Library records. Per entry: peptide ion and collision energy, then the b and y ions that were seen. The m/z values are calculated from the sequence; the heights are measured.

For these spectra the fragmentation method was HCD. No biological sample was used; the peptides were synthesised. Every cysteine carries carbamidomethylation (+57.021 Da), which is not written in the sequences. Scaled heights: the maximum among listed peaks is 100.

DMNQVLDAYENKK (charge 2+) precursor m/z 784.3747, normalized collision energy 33
980.505 ... 100 <y8+>, 867.421 ... 54 <y7+>
1079.573 ... 50 <y9+>, 752.394 ... 44 <y6+>
489.176 ... 40 <b4+>, 247.075 ... 32 <b2+>
361.118 ... 23 <b3+>, 147.113 ... 20 <y1+>
389.251 ... 18 <y3+>, 518.293 ... 16 <y4+>
681.357 ... 15 <y5+>, 588.245 ... 14 <b5+>
1207.632 ... 11 <y10+>, 275.208 ... 9 <y2+>
1321.675 ... 8 <y11+>, 540.290 ... 4 <y9++>
701.329 ... 4 <b6+>

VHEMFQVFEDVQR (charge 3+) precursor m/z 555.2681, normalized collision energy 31
175.119 ... 100 <y1+>, 793.384 ... 83 <y6+>
646.315 ... 65 <y5+>, 517.273 ... 64 <y4+>
772.345 ... 43 <b6+>, 402.246 ... 38 <y3+>
366.177 ... 35 <b3+>, 497.218 ... 32 <b4+>
303.178 ... 26 <y2+>, 892.452 ... 21 <y7+>
871.413 ... 21 <b7+>, 237.135 ... 20 <b2+>
436.210 ... 15 <b7++>, 644.286 ... 14 <b5+>
397.196 ... 11 <y6++>, 1018.482 ... 4 <b8+>
745.343 ... 2 <b12++>, 1020.511 ... 2 <y8+>
1262.551 ... 2 <b10+>, 386.676 ... 1 <b6++>

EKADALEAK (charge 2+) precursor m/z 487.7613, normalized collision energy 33
531.314 ... 100 <y5+>, 218.150 ... 92 <y2+>
460.277 ... 58 <y4+>, 329.182 ... 48 <b3+>
347.193 ... 48 <y3+>, 147.113 ... 41 <y1+>
258.145 ... 21 <b2+>, 444.209 ... 9 <b4+>

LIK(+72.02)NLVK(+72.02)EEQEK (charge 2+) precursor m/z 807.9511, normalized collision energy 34
1188.611 ... 100 <y9+>, 862.415 ... 95 <y6+>
961.484 ... 95 <y7+>, 662.299 ... 51 <y5+>
1388.727 ... 40 <y10+>, 427.292 ... 40 <b3+>
1074.568 ... 38 <y8+>, 533.257 ... 34 <y4+>
654.419 ... 20 <b5+>, 227.175 ... 18 <b2+>
147.113 ... 18 <y1+>, 541.334 ... 17 <b4+>
276.155 ... 12 <y2+>, 404.214 ... 8 <y3+>

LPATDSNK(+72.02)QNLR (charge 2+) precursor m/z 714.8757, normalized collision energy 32
699.331 ... 100 <b7+>, 658.334 ... 79 <y11++>
175.119 ... 70 <y1+>, 931.496 ... 64 <y7+>
1147.570 ... 43 <y9+>, 1046.522 ... 33 <y8+>
211.144 ... 33 <b2+>, 1218.607 ... 30 <y10+>
530.305 ... 21 <y4+>, 402.246 ... 12 <y3+>
288.203 ... 10 <y2+>, 730.421 ... 8 <y5+>
1027.505 ... 8 <b9+>, 498.256 ... 8 <b5+>
282.181 ... 8 <b3+>, 574.289 ... 7 <y9++>
1141.548 ... 6 <b10+>, 844.464 ... 5 <y6+>
899.447 ... 4 <b8+>, 1315.660 ... 2 <y11+>
383.229 ... 2 <b4+>

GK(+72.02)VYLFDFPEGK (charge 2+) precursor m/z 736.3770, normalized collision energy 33
258.145 ... 100 <b2+>, 430.230 ... 82 <y4+>
577.298 ... 32 <y5+>, 357.213 ... 31 <b3+>
1115.541 ... 30 <y9+>, 839.393 ... 26 <y7+>
952.477 ... 22 <y8+>, 204.134 ... 19 <y2+>
1214.609 ... 18 <y10+>, 692.325 ... 13 <y6+>
147.113 ... 12 <y1+>, 520.277 ... 6 <b4+>
333.177 ... 3 <y3+>, 633.361 ... 2 <b5+>

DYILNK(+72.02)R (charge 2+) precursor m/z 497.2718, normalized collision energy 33
602.362 ... 100 <y4+>, 715.446 ... 64 <y5+>
489.278 ... 40 <y3+>, 279.098 ... 35 <b2+>
175.119 ... 22 <y1+>, 375.235 ... 5 <y2+>
392.182 ... 4 <b3+>, 301.685 ... 1 <y4++>
358.227 ... 1 <y5++>

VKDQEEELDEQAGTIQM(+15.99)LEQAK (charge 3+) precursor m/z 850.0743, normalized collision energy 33
863.429 ... 100 <y7+>, 1086.495 ... 99 <b9+>
475.251 ... 88 <y4+>, 588.335 ... 80 <y5+>
1134.582 ... 79 <y10+>, 971.468 ... 63 <b8+>
218.150 ... 53 <y2+>, 1215.538 ... 51 <b10+>
858.384 ... 49 <b7+>, 735.371 ... 46 <y6+>
147.113 ... 43 <y1+>, 1205.620 ... 41 <y11+>
976.513 ... 36 <y8+>, 346.208 ... 33 <y3+>
228.171 ... 27 <b2+>, 343.198 ... 23 <b3+>
600.299 ... 21 <b5+>, 471.256 ... 20 <b4+>

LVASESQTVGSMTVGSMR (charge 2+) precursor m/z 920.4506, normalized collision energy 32
925.423 ... 100 <y9+>, 213.160 ... 54 <b2+>
1024.491 ... 43 <y10+>, 1125.539 ... 32 <y11+>
1340.630 ... 31 <y13+>, 450.213 ... 31 <y4+>
175.119 ... 22 <y1+>, 284.197 ... 18 <b3+>
650.329 ... 15 <y6+>, 781.370 ... 12 <y7+>
549.281 ... 11 <y5+>, 868.402 ... 11 <y8+>
1627.741 ... 10 <y16+>, 1253.598 ... 9 <y12+>
500.271 ... 9 <b5+>, 816.410 ... 8 <b8+>
393.191 ... 7 <y3+>, 1469.672 ... 7 <y14+>
306.159 ... 6 <y2+>, 1556.704 ... 6 <y15+>
371.229 ... 4 <b4+>, 1390.688 ... 4 <b14+>
972.500 ... 3 <b10+>, 587.304 ... 3 <b6+>
1190.572 ... 2 <b12+>, 463.215 ... 2 <y9++>
627.302 ... 1 <y12++>

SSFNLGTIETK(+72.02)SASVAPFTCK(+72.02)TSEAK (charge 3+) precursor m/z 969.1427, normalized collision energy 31
535.272 ... 100 <y5+>, 436.183 ... 74 <b4+>
549.267 ... 68 <b5+>, 218.150 ... 64 <y2+>
147.113 ... 62 <y1+>, 434.225 ... 44 <y4+>
820.420 ... 29 <b8+>, 1311.625 ... 25 <y11+>
784.885 ... 21 <y14++>, 322.140 ... 18 <b3+>
735.388 ... 16 <y6+>, 606.288 ... 13 <b6+>
1250.626 ... 12 <b11+>, 1050.510 ... 10 <b10+>
1495.728 ... 8 <b14+>, 368.198 ... 8 <y6++>
1240.588 ... 7 <y10+>, 1186.078 ... 7 <b21++>
1143.535 ... 5 <y9+>, 1086.020 ... 5 <b20++>
949.463 ... 3 <b9+>, 175.071 ... 3 <b2+>